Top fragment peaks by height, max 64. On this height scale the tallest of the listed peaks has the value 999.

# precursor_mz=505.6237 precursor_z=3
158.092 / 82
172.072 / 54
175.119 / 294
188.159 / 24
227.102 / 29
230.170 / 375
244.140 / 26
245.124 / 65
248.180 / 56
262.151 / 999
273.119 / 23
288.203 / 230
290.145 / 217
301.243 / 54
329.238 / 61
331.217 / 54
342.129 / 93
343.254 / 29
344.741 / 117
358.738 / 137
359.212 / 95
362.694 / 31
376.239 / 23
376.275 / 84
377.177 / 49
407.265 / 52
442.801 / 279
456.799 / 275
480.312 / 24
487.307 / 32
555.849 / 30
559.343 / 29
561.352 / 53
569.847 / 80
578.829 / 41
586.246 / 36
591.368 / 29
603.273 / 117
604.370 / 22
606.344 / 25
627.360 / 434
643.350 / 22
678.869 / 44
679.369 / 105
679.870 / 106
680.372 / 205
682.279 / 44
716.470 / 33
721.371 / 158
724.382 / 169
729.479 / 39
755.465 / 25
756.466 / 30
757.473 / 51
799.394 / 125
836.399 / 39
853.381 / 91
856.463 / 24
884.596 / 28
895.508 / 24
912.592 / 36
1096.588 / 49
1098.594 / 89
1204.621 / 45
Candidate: [+229.1629]-EK[+229.1629]PVPEDSR (confidence 0.99)
Formula: C60[13C]8H113N15[15N]2O21 | Calculated monoisotopic mass: 1513.8506 Da | Error: -0.9 ppm | Explained intensity: 55% | Neutral mass: 1513.849 Da | Order not shown by the fragments: P5-E6
Peak labels: {"y2": 262.151, "b7++": 627.360, "intact tag": 230.170, "y1": 175.119, "b4++": 456.799, "b2++": 358.738, "y7": 799.394, "y5": 603.273, "b1": 359.212, "PED internal": 342.129, "y1-NH3": 158.092, "b6++": 569.847, "y2-NH3": 245.124, "a1": 331.217, "b3++": 407.265, "y3": 377.177, "y8++": 578.829, "y5-NH3": 586.246, "b4": 912.592, "b2": 716.470, "PE internal": 227.102, "a4": 884.596, "y2-H2O": 244.140}

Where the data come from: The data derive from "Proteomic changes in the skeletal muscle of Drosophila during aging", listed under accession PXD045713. The sample was sourced from Drosophila melanogaster. The sample: run type: fraction series; strain: w1118; material: thorax (skeletal muscle), male; mixed conditions: age 1 week and 8 weeks; fraction: 7. The protein sample was treated with trypsin for digestion. Instrument and fragmentation method: Orbitrap Fusion, HCD.